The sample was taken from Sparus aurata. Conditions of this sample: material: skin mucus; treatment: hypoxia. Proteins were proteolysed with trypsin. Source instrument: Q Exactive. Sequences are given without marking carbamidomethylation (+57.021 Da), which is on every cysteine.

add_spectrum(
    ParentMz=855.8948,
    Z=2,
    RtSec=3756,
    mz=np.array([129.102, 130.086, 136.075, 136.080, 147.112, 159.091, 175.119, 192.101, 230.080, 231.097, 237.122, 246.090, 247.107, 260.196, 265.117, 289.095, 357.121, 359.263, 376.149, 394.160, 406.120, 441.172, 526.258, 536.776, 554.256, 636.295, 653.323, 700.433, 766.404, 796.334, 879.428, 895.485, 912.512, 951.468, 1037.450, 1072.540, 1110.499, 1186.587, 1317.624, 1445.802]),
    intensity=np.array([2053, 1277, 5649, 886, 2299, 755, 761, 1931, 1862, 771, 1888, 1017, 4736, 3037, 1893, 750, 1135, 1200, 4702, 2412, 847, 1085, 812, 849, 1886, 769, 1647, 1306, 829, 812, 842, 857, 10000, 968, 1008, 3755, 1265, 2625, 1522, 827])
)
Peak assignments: 129.102 = y_1-H2O, 130.086 = y_1-NH3, 136.075 = Imm-Y, 147.112 = y_1, 231.097 = int(TE), 237.122 = a_2, 246.090 = int(MN), 247.107 = b_2-H2O, 260.196 = y_2, 265.117 = b_2, 359.263 = y_3, 376.149 = b_3-H2O, 394.160 = b_3, 406.120 = int(MNC), 441.172 = int(PDNN), 536.776 = y_9(2+), 554.256 = int(PDNNL), 653.323 = int(PDNNLV), 700.433 = y_6, 895.485 = y_8-NH3, 912.512 = y_8, 1072.540 = y_9, 1186.587 = y_10, 1317.624 = y_11
Ranked matches: {"YTEMNCPDNNLVIK": "99%"}
Modifications: only the fixed ones
Elemental formula: C72H115N19O25S2
Calculated monoisotopic mass: 1709.7753 Da
Matched intensity: 79%
Bond coverage: 9 of 13
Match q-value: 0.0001
Neutral mass: 1709.775 Da
Residues whose order the peaks leave open: Y1-T2, P7-D8, N9-L11